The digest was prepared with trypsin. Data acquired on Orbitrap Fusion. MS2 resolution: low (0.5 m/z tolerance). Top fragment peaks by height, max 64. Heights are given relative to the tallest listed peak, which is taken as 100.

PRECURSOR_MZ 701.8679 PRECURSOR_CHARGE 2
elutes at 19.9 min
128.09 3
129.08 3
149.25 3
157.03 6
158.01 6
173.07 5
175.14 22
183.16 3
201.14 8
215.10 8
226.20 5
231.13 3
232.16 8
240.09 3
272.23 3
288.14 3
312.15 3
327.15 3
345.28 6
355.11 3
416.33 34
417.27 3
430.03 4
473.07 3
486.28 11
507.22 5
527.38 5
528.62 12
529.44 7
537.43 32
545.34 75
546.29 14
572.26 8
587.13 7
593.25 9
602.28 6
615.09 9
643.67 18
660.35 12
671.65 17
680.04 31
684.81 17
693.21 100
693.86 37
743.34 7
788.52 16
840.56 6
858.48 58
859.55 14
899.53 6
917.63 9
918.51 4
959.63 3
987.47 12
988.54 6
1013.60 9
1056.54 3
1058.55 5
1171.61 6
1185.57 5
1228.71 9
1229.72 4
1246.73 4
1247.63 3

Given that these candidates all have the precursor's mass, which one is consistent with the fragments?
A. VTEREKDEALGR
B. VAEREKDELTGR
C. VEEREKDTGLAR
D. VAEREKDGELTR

VTEREKDEALGR, labeled A. Matches (b and y ions) = 21 for A, 6 for B, 6 for C and 4 for D.

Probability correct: 99%
Ion assignments:
173.07 → a(2)
175.14 → y(1)
183.16 → b(2)-H2O
201.14 → b(2)
215.10 → y(2)-NH3
232.16 → y(2)
312.15 → b(3)-H2O
327.15 → y(3)-H2O
345.28 → y(3)
416.33 → y(4)
417.27 → y(4) isotope
486.28 → b(4)
527.38 → y(5)-H2O
537.43 → y(9)^2+
545.34 → y(5)
546.29 → y(5) isotope
660.35 → y(6)
693.21 → p-H2O^2+
743.34 → b(6)
788.52 → y(7)
840.56 → b(7)-H2O
858.48 → b(7)
859.55 → b(7) isotope
899.53 → y(8)-H2O
917.63 → y(8)
918.51 → y(8) isotope
987.47 → b(8)
988.54 → b(8) isotope
1056.54 → y(9)-NH3
1058.55 → b(9)
1171.61 → b(10)
1185.57 → y(10)-NH3
1228.71 → b(11)
1229.72 → b(11) isotope